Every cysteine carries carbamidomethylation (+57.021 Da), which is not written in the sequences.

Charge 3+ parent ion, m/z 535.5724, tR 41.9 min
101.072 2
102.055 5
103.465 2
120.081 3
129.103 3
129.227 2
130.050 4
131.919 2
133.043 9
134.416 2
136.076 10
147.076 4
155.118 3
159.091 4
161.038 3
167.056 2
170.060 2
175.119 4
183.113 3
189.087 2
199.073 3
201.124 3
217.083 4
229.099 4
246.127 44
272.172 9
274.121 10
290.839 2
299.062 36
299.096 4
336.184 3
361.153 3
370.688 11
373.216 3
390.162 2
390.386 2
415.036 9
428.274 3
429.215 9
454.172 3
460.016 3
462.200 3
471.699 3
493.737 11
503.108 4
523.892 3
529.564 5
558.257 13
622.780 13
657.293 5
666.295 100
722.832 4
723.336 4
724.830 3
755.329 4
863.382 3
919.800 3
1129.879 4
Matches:
#1 CLSEEEGEQDRPR, probability 0.99
Modifications: only the fixed ones | Formula: C62H101N21O27S | Calculated mass: 1603.6896 Da | Intensity explained: 64% | Backbone bonds with an ion: 10 of 12 | From protein: DnaJ homolog subfamily B member 6 (DNAJB6, O75190) | Location: 275-287 | Order taken from the database: G7-E8, Q9-D10
What each peak is: 175.119 (y1 +R); 272.172 (y2 +P); 428.274 (y3 +R); 336.184 (y5^2 +QD); 429.215 (y7^2 +GE); 493.737 (y8^2 +E); 558.257 (y9^2 +E); 622.780 (y10^2 +E); 666.295 (y11^2 +S); 722.832 (y12^2 +L); 274.121 (b2 +CL); 361.153 (b3 +S); 657.293 (y11-18^2); 133.043 (a1); 246.127 (a2); 529.564 (p-18^3); 183.113 (LS-18 internal); 189.087 (SE-28 internal); 199.073 (SE-18 internal); 201.124 (LS internal); 217.083 (SE internal); 101.072 (imm. Q); 102.055 (imm. E); 723.336 (y12^2 iso1)

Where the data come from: The analysed material came from Homo sapiens. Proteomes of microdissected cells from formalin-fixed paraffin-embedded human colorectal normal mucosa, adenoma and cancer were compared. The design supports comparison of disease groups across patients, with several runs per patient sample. Sample conditions: material: colorectal tissue, microdissected cells (FFPE); clinical group: cancer. Fragmentation used: HCD.